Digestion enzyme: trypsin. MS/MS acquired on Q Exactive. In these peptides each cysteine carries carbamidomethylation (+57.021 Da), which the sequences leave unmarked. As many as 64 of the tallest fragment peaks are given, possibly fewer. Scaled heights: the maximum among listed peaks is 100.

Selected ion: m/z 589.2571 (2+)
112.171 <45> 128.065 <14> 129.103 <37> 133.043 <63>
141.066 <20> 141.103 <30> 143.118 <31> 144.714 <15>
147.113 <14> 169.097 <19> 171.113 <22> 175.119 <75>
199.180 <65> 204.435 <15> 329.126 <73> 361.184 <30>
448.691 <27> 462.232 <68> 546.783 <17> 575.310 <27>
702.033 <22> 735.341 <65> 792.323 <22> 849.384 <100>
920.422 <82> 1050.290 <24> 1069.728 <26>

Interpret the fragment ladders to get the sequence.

Precursor neutral mass is 1176.500 Da (m/z 589.2571, charge state 2+).

y series, read from the C-terminus, beginning at water plus a proton (19.018):
y1 175.119: +156.101 = R
y(n) 361.184: +186.065 = possibly W, or A + D, or E + G
y(n) 462.232: +101.048 = T
y(n) 575.310: +113.078 = L/I
y(n) 735.341: +160.031 = C(+57.02)
y(n) 849.384: +114.043 = N
y(n) 920.422: +71.038 = A
Between the last y ion and the whole peptide (MH+): 257.08 = possibly C(+57.02) + P, or E + Q

What the steps support is [257.08 Da]ANCLT[186.065 Da]R; they leave the rest open. Each L may be isoleucine.

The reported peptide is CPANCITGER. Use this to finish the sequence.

The gap of 257.08 is C(cam)P, calculated 257.083.
The gap of 186.065 is GE, calculated 186.064.
Whole peptide: calculated 1176.502 Da, measured 1176.500.

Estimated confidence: high
Fragment matches: y7 (849.384); y8 (920.422); y1 (175.119); b3 (329.126); y4 (462.232); y6 (735.341); a1 (133.043); PA-CO internal (141.103); y3 (361.184); y5 (575.310); PA internal (169.097)